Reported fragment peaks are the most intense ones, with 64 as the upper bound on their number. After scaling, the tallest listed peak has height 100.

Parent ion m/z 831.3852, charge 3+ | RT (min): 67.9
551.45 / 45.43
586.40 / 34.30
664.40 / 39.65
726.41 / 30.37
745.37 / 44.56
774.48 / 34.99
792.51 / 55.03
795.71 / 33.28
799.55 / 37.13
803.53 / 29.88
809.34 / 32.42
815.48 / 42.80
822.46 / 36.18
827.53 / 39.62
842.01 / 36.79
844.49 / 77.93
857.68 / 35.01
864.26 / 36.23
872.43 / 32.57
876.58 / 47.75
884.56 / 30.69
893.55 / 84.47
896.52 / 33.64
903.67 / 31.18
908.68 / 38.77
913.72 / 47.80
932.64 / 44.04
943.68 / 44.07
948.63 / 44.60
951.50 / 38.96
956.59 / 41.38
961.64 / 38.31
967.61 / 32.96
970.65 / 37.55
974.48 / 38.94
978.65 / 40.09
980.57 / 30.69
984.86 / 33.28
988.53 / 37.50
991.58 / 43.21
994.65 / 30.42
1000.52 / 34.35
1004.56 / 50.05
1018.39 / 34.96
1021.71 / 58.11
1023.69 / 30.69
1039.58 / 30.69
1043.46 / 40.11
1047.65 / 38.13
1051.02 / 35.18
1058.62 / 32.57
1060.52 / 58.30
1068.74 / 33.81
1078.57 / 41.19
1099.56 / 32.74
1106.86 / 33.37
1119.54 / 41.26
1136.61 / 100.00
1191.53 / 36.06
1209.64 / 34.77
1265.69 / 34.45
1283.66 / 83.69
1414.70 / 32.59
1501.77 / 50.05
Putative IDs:
1. AAAEGGSSNVFSMFDQTQIQEFK, 99%
Modified residues: none
Calculated monoisotopic mass: 2491.1326 Da
Precursor mass error: +0.5 ppm
Matched intensity: 30%
Bond coverage: 11 of 22
Protein's organism: Pogona vitticeps
Measured neutral mass: 2491.134 Da
Peak annotations: 551.45 [y4], 664.40 [y5 +I], 792.51 [y6 +Q], 893.55 [y7 +T], 1021.71 [y8 +Q], 1136.61 [y9 +D], 1283.66 [y10 +F], 1414.70 [y11 +M], 1501.77 [y12 +S], 745.37 [b9], 844.49 [b10 +V], 991.58 [b11 +F], 1078.57 [b12 +S], 1209.64 [b13 +M]

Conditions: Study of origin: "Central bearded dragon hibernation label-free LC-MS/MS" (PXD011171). The biological source of the sample is Pogona vitticeps. The protease here was trypsin. Analysis was carried out on Orbitrap Fusion Lumos. MS2 resolution: low (0.5 m/z tolerance).